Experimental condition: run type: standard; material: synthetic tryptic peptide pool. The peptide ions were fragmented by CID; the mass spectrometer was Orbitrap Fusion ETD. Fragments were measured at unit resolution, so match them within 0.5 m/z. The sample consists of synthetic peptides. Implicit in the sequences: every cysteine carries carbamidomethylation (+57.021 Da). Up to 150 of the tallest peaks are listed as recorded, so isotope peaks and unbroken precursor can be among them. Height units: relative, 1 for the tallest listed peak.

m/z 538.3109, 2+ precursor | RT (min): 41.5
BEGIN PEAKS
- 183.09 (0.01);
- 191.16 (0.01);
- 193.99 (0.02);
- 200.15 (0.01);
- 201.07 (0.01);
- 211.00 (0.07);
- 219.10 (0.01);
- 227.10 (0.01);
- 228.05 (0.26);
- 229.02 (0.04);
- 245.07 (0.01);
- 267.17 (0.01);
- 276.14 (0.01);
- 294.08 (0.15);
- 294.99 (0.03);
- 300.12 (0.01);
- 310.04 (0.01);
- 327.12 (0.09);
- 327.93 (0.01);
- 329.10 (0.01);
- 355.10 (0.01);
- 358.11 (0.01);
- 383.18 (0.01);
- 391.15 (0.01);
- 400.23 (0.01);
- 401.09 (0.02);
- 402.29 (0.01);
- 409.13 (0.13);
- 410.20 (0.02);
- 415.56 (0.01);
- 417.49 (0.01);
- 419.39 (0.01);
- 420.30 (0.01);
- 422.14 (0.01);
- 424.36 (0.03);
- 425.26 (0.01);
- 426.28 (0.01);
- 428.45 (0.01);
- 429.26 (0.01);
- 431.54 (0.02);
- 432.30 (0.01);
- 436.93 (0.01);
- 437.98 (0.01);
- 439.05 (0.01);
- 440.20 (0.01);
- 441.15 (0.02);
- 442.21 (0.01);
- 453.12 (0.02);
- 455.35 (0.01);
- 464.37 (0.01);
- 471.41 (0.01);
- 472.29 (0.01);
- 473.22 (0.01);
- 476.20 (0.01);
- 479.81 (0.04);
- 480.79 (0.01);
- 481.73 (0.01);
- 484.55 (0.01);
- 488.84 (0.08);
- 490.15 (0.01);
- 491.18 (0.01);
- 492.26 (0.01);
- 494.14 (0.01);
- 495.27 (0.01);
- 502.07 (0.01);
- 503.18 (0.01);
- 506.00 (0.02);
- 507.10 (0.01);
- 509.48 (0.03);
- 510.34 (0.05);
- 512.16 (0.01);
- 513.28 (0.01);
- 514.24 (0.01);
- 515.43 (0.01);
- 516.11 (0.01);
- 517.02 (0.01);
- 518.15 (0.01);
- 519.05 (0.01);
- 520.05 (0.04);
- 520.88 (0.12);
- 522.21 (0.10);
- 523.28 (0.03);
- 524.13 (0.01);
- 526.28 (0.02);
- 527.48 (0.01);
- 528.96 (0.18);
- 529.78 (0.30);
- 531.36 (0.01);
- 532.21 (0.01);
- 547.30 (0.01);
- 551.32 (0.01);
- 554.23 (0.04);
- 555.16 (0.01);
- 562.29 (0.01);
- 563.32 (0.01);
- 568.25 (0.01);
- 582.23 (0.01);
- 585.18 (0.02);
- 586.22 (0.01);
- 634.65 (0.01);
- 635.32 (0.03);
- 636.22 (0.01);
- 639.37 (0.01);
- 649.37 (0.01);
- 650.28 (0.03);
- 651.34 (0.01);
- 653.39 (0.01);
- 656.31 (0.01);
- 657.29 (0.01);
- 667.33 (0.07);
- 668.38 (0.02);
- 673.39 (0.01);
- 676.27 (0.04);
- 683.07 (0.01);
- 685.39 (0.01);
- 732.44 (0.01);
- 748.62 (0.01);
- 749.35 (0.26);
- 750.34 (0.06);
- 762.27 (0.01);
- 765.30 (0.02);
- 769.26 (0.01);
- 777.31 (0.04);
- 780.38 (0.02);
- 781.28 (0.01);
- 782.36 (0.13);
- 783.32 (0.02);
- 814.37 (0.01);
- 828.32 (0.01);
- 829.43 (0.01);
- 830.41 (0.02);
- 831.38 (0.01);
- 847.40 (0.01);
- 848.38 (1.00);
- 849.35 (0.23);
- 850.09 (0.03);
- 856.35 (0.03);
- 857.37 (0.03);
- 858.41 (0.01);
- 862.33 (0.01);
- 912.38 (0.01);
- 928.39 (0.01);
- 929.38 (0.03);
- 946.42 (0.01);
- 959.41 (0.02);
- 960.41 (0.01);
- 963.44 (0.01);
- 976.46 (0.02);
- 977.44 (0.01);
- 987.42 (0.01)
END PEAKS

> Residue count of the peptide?
9 residues.

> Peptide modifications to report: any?
No, none to report.

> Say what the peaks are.
294.08: y2; 409.13: y3; 522.21: y4; 635.32: y5; 749.35: y6; 848.38: y7; 488.84: y8²⁺; 228.05: b2; 327.12: b3; 554.23: b5; 667.33: b6; 782.36: b7; 929.38: b8; 211.00: b2-NH3; 650.28: b6-NH3; 765.30: b7-NH3; 528.96: prec-H2O²⁺; 410.20: y3 isotope; 523.28: y4 isotope; 555.16: b5 isotope; 636.22: y5 isotope; 651.34: b6-NH3 isotope; 668.38: b6 isotope; 750.34: y6 isotope; 783.32: b7 isotope; 849.35: y7 isotope

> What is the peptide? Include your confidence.
1. VQVNLIDFK | near certain, 99%

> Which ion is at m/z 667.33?
Peak at m/z 667.33, assigned b6: the first 6 residues (VQVNLI), charge 1+.